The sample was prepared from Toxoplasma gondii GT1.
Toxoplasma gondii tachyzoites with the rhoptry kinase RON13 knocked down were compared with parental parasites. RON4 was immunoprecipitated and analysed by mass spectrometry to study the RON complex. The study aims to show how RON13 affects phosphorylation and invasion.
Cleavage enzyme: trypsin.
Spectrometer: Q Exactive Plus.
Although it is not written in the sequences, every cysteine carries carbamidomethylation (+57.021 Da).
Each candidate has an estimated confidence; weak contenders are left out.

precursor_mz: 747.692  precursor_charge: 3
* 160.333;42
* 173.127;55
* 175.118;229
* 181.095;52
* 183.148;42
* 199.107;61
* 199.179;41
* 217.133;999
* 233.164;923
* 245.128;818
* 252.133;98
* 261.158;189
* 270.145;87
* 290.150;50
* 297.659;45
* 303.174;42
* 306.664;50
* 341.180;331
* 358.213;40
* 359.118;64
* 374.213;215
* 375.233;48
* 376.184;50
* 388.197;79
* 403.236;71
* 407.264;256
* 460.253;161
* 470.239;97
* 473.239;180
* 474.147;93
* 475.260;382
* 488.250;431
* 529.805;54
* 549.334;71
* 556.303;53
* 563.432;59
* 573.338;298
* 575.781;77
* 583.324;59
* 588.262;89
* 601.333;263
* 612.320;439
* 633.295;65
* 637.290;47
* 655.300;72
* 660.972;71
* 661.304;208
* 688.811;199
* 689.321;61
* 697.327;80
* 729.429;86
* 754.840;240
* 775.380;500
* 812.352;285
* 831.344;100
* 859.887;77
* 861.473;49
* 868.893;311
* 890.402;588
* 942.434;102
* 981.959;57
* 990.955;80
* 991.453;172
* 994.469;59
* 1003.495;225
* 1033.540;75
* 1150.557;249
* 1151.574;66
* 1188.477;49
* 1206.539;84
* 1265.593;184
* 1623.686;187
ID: FIPFIDDQDFLDYHTAQR
Certainty: firm
Mods: none | Chemical formula: C104H145N25O31 | Calculated mass: 2240.0538 Da | Share of listed intensity explained: 70% | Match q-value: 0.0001 | Protein: Serine/threonine specific protein phosphatase (TGGT1_304955, S7VWJ7) | Species: Toxoplasma gondii | Neutral mass: 2240.054 Da
Matched peaks: 217.133 internal PF-CO | 233.164 a2 | 245.128 internal PF | 890.402 y7 | 775.380 y6 | 612.320 y5 | 475.260 y4 | 868.893 y14 2+ | 812.352 y13 2+ | 1150.557 y9 | 754.840 y12 2+ | 175.118 y1 | 1003.495 y8 | 374.213 y3 | 688.811 y11-NH3 2+ | 261.158 b2 | 1623.686 y13 | 1265.593 y10 | 473.239 internal PFID | 991.453 y16 2+ M+1 | 942.434 y15 2+ | 474.147 internal DDQD | 588.262 internal PFIDD | 697.327 y11 2+ | 990.955 y16 2+ | 388.197 y6 2+ | 859.887 y14-H2O 2+ | 575.781 y9 2+ | 660.972 y16 3+ | 633.295 y10 2+ | 359.118 internal DDQ | 981.959 y16-H2O 2+ | 376.184 internal FID | 306.664 y5 2+ | 297.659 y5-H2O 2+ | 303.174 y2 | 358.213 b3